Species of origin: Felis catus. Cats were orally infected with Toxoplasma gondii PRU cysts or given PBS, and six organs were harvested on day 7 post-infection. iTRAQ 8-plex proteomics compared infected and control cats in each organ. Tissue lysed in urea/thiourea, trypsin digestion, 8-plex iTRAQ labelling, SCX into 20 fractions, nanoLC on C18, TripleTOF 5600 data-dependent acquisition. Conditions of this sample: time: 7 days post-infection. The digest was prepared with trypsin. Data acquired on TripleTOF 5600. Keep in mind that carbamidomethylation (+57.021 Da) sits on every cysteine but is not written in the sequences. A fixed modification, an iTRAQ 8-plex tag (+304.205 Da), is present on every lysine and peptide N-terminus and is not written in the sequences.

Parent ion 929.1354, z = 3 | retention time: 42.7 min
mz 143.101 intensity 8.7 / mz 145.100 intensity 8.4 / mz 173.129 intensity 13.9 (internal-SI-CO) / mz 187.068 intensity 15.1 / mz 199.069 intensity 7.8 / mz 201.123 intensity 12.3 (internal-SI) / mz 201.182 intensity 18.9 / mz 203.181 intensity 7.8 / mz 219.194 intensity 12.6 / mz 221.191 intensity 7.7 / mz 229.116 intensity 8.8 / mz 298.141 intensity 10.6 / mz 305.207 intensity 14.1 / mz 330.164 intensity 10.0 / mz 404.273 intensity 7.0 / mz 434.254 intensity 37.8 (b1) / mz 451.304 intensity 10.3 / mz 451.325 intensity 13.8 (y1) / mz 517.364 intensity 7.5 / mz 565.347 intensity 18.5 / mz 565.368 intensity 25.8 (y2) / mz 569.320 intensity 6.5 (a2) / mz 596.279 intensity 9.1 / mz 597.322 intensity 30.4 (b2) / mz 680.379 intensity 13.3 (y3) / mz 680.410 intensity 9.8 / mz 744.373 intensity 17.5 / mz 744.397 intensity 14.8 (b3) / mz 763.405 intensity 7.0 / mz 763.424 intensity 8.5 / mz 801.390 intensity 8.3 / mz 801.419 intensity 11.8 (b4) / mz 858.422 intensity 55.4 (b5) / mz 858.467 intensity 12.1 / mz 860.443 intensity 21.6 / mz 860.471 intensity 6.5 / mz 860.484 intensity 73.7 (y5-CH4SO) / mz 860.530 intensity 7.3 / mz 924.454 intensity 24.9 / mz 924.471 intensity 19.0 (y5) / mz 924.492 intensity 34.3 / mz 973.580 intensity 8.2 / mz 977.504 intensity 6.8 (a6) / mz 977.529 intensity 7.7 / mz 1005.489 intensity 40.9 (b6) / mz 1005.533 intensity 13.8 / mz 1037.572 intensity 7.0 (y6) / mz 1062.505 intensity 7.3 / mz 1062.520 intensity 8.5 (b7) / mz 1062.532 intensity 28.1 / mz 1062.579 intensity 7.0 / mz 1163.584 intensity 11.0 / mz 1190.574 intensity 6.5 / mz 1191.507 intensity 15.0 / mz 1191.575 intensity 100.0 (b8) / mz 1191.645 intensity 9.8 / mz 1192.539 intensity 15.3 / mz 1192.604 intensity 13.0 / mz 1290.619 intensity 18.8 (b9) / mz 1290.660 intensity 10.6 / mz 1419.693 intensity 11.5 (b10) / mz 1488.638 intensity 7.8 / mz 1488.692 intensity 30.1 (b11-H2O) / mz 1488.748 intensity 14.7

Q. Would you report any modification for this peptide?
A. Reportable modification: yes; oxidation on M16.

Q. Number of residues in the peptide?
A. 19 residues long.

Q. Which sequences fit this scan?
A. EYFGGFGEVESIELPM(+15.99)DNK
Confidence in the match: confident, 99%

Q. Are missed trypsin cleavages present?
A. It has none.